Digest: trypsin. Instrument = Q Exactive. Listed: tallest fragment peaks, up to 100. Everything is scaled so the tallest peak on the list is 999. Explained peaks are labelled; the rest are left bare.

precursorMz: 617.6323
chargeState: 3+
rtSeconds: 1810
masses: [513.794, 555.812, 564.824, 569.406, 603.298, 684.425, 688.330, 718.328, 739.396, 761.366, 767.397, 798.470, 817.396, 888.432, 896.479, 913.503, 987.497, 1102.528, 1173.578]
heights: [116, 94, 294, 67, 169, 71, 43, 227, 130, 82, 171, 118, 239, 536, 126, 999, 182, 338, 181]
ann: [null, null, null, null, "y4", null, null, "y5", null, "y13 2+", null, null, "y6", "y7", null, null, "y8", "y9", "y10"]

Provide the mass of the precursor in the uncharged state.
Evaluating 3 × (m/z − 1.00728) gives 1849.875 Da.

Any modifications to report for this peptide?
No, none to report.

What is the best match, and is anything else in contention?
ITDFSNADVAVDQYHR
Estimated probability: 90%